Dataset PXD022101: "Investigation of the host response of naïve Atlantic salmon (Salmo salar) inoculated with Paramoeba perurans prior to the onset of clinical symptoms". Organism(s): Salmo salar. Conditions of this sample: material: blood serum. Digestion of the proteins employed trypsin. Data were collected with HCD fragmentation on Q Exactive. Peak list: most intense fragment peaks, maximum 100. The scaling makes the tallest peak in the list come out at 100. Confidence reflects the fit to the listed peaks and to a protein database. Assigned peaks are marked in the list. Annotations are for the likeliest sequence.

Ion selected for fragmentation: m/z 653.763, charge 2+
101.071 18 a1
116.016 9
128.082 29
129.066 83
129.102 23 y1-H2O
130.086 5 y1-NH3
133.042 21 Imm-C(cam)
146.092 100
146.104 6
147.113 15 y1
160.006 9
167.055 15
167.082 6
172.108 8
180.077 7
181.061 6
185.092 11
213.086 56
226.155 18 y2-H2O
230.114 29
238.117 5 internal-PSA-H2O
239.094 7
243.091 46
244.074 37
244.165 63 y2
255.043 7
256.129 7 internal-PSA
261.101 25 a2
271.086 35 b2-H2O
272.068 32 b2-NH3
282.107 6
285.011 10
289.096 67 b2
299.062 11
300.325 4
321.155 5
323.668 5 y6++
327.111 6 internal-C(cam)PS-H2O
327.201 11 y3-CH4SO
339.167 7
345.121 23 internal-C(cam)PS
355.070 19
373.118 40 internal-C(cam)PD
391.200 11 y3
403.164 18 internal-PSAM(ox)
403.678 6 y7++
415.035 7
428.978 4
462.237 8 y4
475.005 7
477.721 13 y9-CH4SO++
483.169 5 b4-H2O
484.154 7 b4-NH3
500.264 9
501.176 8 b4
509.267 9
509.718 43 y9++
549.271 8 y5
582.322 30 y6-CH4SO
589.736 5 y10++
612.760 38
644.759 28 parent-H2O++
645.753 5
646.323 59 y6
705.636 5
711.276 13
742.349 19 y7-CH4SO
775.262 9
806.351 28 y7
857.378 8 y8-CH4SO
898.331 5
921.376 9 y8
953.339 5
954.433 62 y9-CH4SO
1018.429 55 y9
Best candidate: QC(cam)PDC(cam)PSAM(ox)PK (confidence 0.99)
Chemical formula: C51H83N15O19S3 | Explained intensity: 57% | Cleavages seen: 10 of 10 | Protein match: Fetuin B (fetub, A0A1S3KK24) | Protein positions: 144-154 | Taxon: Salmo salar | Stretches of unproven order: none